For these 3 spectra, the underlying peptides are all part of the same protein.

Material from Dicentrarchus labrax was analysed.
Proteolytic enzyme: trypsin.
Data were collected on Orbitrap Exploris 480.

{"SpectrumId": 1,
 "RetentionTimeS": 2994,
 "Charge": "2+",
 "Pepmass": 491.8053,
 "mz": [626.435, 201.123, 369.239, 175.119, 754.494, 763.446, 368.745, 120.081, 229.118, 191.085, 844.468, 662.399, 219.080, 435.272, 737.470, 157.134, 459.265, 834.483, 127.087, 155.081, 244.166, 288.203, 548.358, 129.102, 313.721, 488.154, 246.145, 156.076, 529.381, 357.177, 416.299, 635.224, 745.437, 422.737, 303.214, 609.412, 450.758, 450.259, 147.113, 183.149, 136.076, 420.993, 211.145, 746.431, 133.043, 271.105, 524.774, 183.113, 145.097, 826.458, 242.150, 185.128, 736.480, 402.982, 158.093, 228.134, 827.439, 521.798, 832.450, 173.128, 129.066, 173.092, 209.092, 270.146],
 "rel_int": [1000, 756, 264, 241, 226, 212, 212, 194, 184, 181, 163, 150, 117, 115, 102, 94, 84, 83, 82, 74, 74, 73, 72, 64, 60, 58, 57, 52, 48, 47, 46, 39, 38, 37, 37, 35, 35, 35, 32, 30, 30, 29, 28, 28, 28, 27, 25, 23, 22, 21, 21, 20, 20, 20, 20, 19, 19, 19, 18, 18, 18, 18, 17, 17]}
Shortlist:
1. DIQPLLKR (99%)
Ion assignments: 175.119 y1, 303.214 y2, 416.299 y3, 529.381 y4, 626.435 y5, 313.721 y5²⁺, 754.494 y6, 229.118 b2, 357.177 b3, 158.093 y1-NH3, 609.412 y5-NH3, 737.470 y6-NH3, 369.239 y6-NH3²⁺, 201.123 a2, 183.149 int. PL-CO, 211.145 int. PL, 242.150 int. IQ

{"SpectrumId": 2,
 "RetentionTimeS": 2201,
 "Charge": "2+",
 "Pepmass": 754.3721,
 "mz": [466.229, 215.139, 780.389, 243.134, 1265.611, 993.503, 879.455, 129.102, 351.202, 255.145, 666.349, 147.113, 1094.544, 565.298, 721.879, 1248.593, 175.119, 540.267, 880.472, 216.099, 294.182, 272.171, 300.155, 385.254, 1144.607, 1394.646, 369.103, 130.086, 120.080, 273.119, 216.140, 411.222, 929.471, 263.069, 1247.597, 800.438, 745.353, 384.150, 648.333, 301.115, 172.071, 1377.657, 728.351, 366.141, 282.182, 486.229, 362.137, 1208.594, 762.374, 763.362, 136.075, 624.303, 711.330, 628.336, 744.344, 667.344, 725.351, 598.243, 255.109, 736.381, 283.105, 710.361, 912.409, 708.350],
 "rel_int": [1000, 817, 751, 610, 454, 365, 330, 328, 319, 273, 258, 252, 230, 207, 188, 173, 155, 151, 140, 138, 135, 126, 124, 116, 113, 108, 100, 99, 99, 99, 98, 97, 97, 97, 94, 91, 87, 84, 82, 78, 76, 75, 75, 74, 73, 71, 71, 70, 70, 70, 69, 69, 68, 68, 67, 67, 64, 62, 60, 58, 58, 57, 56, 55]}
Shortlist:
1. IEGNTNVNTVN[+0.9840]GFK (99%)
Ion assignments: 147.113 y1, 294.182 y2, 351.202 y3, 466.229 y4, 565.298 y5, 666.349 y6, 780.389 y7, 879.455 y8, 993.503 y9, 1094.544 y10, 1208.594 y11, 1265.611 y12, 1394.646 y13, 243.134 b2, 300.155 b3, 728.351 b7, 129.102 y1-H2O, 130.086 y1-NH3, 648.333 y6-H2O, 762.374 y7-H2O, 763.362 y7-NH3, 1247.597 y12-H2O, 1248.593 y12-NH3, 624.303 y12-H2O²⁺, 711.330 b7-NH3, 215.139 a2, 172.071 int. GN, 216.099 int. NT, 255.109 int. GNT-H2O, 273.119 int. GNT, 283.105 int. EGN-H2O, 301.115 int. EGN, 120.080 immonium F, 216.140 a2 M+1

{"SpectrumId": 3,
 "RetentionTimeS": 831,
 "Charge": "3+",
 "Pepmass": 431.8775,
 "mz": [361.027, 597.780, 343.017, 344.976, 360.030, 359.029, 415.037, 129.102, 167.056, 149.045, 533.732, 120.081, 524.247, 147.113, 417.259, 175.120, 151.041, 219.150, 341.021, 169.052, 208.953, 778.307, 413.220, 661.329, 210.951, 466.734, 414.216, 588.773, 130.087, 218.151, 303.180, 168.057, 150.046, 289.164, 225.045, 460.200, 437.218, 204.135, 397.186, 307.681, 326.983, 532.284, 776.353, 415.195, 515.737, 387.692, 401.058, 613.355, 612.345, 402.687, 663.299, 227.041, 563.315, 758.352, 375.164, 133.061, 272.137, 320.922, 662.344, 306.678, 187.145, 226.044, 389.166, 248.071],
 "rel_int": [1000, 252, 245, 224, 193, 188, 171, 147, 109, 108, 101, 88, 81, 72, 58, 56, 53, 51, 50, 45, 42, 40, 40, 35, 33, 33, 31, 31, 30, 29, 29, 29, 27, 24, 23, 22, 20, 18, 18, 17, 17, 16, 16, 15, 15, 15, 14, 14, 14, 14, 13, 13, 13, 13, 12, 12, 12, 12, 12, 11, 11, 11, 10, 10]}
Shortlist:
1. VFDRN[+0.9840]EDNRK (98%)
Ion assignments: 147.113 y1, 417.259 y3, 532.284 y4, 661.329 y5, 776.353 y6, 466.734 y7²⁺, 524.247 y8²⁺, 597.780 y9²⁺, 129.102 y1-H2O, 130.087 y1-NH3, 758.352 y6-H2O, 515.737 y8-NH3²⁺, 588.773 y9-H2O²⁺, 219.150 a2, 120.081 immonium F

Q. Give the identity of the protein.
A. Vitellogenin domain-containing protein (pum2, A0A8C4GTF6).